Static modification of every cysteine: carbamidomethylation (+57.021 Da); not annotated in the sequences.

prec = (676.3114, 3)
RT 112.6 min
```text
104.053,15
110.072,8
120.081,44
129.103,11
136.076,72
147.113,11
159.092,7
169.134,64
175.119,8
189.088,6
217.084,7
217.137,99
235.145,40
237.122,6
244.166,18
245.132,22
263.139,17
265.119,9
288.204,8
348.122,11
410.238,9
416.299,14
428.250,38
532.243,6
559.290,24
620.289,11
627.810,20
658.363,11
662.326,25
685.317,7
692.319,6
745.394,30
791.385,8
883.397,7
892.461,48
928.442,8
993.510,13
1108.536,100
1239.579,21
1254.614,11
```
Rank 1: VYYTMDPTQHVNNWMK - 90%
Precursor error: +2.3 ppm; Protein: Receptor-type tyrosine-protein phosphatase delta (PTPRD, P23468); Residues: 453-468; Species: Homo sapiens; Observed mass: 2025.912 Da; Order not fixed by the main ion series: V1-Y2, Y3-M5, P7-Q9, N12-M15
Matched peaks: 104.053 -> immonium M; 110.072 -> immonium H; 129.103 -> y1-H2O; 136.076 -> immonium Y; 147.113 -> y1; 159.092 -> immonium W; 235.145 -> a2; 245.132 -> b2-H2O; 263.139 -> b2; 348.122 -> internal TMD; 627.810 -> y10++; 685.317 -> y11++; 692.319 -> y5; 791.385 -> y6; 928.442 -> y7; 1254.614 -> y10
Probably co-isolated: IMNTFSVMPSPK, 2+, precursor 676.34. Ions: 244.166 -> y2; 428.250 -> y4; 559.290 -> y5; 658.363 -> y6; 745.394 -> y7; 892.461 -> y8; 993.510 -> y9

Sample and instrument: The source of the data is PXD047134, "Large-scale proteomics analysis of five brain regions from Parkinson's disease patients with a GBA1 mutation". The biological material was derived from Homo sapiens. Recorded for this sample: material: brain tissue; clinical group: idiopathic Parkinson's disease. The proteins were cleaved with trypsin. For these measurements the instrument was Q Exactive HF and fragmentation was done by HCD.